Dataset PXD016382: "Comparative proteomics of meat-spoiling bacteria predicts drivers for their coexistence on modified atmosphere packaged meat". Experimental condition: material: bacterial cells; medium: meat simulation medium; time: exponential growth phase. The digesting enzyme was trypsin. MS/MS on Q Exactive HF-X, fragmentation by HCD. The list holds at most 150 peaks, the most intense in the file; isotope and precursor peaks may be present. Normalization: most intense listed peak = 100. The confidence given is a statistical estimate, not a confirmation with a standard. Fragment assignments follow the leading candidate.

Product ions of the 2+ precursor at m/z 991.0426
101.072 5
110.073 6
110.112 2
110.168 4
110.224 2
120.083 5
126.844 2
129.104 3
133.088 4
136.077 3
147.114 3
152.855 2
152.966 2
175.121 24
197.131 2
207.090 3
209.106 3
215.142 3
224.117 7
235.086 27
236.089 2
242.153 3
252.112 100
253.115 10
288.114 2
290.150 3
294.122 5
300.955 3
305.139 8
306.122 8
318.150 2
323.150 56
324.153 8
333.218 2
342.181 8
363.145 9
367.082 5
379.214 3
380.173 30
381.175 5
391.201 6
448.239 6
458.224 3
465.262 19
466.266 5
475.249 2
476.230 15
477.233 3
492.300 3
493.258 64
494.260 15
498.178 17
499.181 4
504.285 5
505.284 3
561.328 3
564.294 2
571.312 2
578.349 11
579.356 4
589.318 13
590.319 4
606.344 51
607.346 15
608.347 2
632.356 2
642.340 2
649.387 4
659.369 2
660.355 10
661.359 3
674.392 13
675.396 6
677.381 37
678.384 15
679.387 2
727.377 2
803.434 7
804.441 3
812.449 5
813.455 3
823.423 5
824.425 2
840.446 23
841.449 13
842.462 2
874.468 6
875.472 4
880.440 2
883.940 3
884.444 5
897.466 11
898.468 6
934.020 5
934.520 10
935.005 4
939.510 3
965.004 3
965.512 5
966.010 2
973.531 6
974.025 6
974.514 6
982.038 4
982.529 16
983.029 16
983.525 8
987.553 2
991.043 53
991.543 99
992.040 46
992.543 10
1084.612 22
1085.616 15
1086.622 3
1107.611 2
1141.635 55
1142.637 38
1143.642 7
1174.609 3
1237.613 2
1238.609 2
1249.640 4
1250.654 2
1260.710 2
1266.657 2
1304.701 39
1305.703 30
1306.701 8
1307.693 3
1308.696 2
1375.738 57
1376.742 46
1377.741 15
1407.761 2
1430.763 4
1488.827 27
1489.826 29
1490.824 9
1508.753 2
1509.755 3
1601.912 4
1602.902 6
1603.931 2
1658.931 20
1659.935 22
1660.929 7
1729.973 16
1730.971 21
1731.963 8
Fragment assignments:
ion	m/z
imm(H)	110.073
imm(Y)	136.077
y_1	175.121
internal LT-H2O	197.131
internal HA	209.106
internal LT	215.142
a_2	224.117
b_2-NH3	235.086
b_2-NH3 M+1	236.089
internal AGL	242.153
b_2	252.112
b_2 M+1	253.115
y_2	290.150
b_3-H2O	305.139
b_3-NH3	306.122
internal YGP	318.150
b_3	323.150
b_3 M+1	324.153
b_4-NH3	363.145
internal HAGL	379.214
b_4	380.173
b_4 M+1	381.175
y_3	391.201
a_5	465.262
a_5 M+1	466.266
b_5-H2O	475.249
b_5-NH3	476.230
b_5-NH3 M+1	477.233
b_5	493.258
b_5 M+1	494.260
y_4	504.285
y_4 M+1	505.284
a_6	578.349
a_6 M+1	579.356
b_6-NH3	589.318
b_6-NH3 M+1	590.319
b_6	606.344
b_6 M+1	607.346
b_6 M+2	608.347
a_7	649.387
b_7-H2O	659.369
b_7-NH3	660.355
b_7-NH3 M+1	661.359
y_6	674.392
y_6 M+1	675.396
b_7	677.381
b_7 M+1	678.384
b_7 M+2	679.387
y_7	803.434
y_7 M+1	804.441
a_8	812.449
a_8 M+1	813.455
b_8-NH3	823.423
b_8-NH3 M+1	824.425
b_8	840.446
b_8 M+1	841.449
y_8	874.468
y_8 M+1	875.472
b_9-NH3	880.440
b_9	897.466
b_9 M+1	898.468
y_18²⁺	934.020
y_18²⁺ M+1	934.520
precursor-H2O²⁺	982.038
precursor-NH3²⁺	982.529
precursor-NH3²⁺ M+1	983.029
precursor-NH3²⁺ M+2	983.525
y_9	987.553
precursor²⁺	991.043
precursor²⁺ M+1	991.543
precursor²⁺ M+2	992.040
precursor²⁺ M+3	992.543
y_10	1084.612
y_10 M+1	1085.616
y_10 M+2	1086.622
b_11	1107.611
y_11	1141.635
y_11 M+1	1142.637
y_11 M+2	1143.642
y_12	1304.701
y_12 M+1	1305.703
y_12 M+2	1306.701
y_12 M+3	1307.693
y_13	1375.738
y_13 M+1	1376.742
y_13 M+2	1377.741
y_14	1488.827
y_14 M+1	1489.826
y_14 M+2	1490.824
y_15	1601.912
y_15 M+1	1602.902
y_16	1658.931
y_16 M+1	1659.935
y_16 M+2	1660.929
y_17	1729.973
y_17 M+1	1730.971
y_17 M+2	1731.963
Potential peptides: {"NHAGLIAYGPLAEGLLTDR": 0.99}
Mods: none; Chemical formula: C88H141N25O27; Theoretical neutral mass: 1980.0429 Da; Precursor error: +14.0 ppm; Bonds covered: 17 of 18; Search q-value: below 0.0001